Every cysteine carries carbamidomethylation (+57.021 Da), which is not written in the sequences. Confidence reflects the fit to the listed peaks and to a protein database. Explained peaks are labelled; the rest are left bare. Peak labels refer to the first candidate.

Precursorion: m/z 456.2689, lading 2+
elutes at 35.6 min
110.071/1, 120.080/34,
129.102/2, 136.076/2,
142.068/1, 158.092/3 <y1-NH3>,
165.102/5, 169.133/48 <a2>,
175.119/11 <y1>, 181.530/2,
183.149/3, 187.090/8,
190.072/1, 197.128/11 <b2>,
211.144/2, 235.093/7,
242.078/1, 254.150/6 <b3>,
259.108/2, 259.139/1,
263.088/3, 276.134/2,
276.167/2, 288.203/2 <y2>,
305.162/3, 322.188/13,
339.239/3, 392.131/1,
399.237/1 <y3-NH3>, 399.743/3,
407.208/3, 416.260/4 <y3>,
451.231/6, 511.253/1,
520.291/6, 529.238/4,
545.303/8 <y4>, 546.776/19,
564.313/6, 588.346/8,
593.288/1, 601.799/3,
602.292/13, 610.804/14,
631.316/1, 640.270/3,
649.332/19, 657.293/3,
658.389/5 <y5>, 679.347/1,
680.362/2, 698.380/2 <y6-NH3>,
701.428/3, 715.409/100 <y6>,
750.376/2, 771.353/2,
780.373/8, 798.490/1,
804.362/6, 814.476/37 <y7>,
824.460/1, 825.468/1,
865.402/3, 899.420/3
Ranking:
1. PVGLEQLR (confident, 99%)
PTMs: none
Mass error: -0.4 ppm
Intensity explained: 49%
Backbone bonds with an ion: 7 of 7
Protein's organism: Homo sapiens
Precursor neutral mass: 910.523 Da
Order not shown by the fragments: none

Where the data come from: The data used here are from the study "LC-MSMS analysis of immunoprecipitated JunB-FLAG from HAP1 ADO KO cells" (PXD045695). Sample source (organism): Homo sapiens. Experimental condition: strain: HAP1; material: cells; genotype: ADO knockout, transfected with JUNB-FLAG plasmid; health: chronic myelogenous leukemia derived cell line; treatment: non-targeting control siRNA; dose: 25 nM siRNA; medium: IMDM; extract: JUNB-FLAG immunoprecipitation (Flag-Trap), Arg-C digest. Fragment spectra were generated by HCD and measured on Orbitrap Eclipse.